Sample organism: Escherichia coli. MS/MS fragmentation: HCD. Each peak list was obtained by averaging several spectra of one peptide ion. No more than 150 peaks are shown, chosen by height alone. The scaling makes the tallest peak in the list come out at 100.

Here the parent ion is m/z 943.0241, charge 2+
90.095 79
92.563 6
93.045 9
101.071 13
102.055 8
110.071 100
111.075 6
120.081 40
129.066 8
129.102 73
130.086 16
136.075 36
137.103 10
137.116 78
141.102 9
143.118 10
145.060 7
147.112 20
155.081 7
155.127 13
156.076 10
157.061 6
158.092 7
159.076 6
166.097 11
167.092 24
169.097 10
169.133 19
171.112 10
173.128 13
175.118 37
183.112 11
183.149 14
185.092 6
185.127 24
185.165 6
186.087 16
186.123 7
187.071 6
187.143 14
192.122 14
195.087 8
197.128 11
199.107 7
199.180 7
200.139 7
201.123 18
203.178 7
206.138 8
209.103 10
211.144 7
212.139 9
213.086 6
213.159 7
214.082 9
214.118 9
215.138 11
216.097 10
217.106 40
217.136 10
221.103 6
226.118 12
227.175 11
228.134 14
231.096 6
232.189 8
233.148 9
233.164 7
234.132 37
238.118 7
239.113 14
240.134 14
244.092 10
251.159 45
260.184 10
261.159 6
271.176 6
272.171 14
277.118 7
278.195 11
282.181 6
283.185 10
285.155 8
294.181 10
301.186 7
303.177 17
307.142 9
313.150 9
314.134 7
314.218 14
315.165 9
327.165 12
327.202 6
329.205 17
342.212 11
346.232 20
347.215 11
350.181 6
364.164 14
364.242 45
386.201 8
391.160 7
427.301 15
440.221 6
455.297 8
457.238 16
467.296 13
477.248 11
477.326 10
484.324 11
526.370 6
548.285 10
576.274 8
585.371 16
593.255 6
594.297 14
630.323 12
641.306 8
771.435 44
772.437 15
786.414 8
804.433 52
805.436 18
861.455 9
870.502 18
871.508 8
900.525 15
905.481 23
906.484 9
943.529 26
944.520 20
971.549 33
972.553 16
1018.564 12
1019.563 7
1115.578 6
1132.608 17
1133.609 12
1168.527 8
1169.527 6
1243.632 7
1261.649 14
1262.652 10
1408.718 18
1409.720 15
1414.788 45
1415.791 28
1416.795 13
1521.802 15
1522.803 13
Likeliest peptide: NK[Label:13C(6)15N(2)]ILFENLTPLHANSR[Label:13C(6)15N(4)]
Probability correct: 99%
Modifications: a heavy SILAC label on K2 and a heavy SILAC label on R16
Formula: C71[13C]12H135N19[15N]6O24
Source protein: Transcription termination factor Rho (rho, P0AG30)
Residues: 129-144
Matched peaks:
102.055  imm E
110.071  imm H
111.075  imm H M+1
120.081  imm F
185.127  y1
233.148  b2-H2O
234.132  b2-NH3
251.159  b2
346.232  b3-H2O
347.215  b3-NH3
364.242  b3
386.201  y3
391.160  internal-FEN
457.238  y4
477.326  b4
594.297  y5
804.433  y7
805.436  y7 M+1
905.481  y8
906.484  y8 M+1
1018.564  y9
1019.563  y9 M+1
1115.578  y10-NH3
1132.608  y10
1133.609  y10 M+1
1243.632  y11-H2O
1261.649  y11
1262.652  y11 M+1
1408.718  y12
1409.720  y12 M+1
1521.802  y13
1522.803  y13 M+1